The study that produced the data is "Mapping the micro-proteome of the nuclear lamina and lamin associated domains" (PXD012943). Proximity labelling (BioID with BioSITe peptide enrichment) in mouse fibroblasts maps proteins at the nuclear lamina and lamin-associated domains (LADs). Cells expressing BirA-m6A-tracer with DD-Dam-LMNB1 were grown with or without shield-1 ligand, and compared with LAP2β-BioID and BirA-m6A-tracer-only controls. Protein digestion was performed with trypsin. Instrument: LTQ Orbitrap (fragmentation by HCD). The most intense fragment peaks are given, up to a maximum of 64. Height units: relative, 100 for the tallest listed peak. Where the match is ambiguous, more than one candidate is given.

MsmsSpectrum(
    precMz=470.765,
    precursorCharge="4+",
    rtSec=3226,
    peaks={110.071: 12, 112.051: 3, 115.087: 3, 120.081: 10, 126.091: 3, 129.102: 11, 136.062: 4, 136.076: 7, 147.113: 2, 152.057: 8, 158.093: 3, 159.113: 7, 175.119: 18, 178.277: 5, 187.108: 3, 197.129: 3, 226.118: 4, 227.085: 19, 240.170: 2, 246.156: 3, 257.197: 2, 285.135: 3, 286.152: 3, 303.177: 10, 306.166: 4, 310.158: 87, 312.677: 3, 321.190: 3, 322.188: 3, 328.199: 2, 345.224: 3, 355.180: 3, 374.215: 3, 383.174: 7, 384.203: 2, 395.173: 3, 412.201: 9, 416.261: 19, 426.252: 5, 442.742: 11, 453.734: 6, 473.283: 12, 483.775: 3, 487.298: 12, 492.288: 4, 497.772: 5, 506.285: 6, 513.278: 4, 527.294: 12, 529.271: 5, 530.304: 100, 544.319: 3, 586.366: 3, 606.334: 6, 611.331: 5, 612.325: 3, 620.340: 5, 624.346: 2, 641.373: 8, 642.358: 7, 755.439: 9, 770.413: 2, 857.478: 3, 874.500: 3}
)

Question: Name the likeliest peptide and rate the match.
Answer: KKIEEVFHVEPQLQR, probability 0.99

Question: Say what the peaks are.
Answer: 416.26 (y(3)), 175.12 (y(1)), 110.07 (Imm-H), 527.29 (y(4)-NH3), 129.10 (b(2) 2+), 120.08 (Imm-F), 303.18 (y(2)), 641.37 (y(5)), 506.29 (b(8) 2+), 497.77 (b(8)-NH3 2+), 620.34 (b(10) 2+), 321.19 (y(5) 2+), 544.32 (y(4)), 286.15 (y(2)-NH3), 312.68 (y(5)-NH3 2+), 158.09 (y(1)-NH3), 857.48 (b(7)-NH3), 874.50 (b(7)), 384.20 (internal VFH), 257.20 (b(2)), 624.35 (y(5)-NH3), 240.17 (b(2)-NH3), 770.41 (y(6))

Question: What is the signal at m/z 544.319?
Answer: The ion at m/z 544.319 is y(4), corresponding to the last 4 residues (QLQR), charge 1+.